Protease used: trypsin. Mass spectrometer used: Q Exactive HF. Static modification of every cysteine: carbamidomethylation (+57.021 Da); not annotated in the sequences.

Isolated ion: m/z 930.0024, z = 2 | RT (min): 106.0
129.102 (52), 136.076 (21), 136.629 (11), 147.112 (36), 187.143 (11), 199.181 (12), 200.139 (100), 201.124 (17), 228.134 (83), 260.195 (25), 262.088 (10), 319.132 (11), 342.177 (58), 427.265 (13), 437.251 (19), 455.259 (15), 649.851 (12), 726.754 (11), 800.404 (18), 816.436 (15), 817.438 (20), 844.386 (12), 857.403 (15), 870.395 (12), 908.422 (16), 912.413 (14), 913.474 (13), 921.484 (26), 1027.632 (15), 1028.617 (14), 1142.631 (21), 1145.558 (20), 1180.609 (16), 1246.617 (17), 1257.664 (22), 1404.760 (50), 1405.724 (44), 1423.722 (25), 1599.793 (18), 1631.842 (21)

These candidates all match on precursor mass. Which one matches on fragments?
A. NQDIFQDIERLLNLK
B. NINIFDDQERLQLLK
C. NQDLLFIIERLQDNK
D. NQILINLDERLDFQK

Choose B, NINIFDDQERLQLLK. Matching b and y ions: 4 for A, 12 for B, 1 for C and 1 for D.

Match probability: 0.99
Fragment annotation: 129.102 (y1-H2O); 147.112 (y1); 200.139 (a2); 228.134 (b2); 260.195 (y2); 342.177 (b3); 427.265 (a4); 437.251 (b4-H2O); 455.259 (b4); 800.404 (b13++); 816.436 (y13++); 921.484 (parent-NH3++); 1027.632 (y8); 1142.631 (y9); 1257.664 (y10); 1404.760 (y11); 1599.793 (b13); 1631.842 (y13)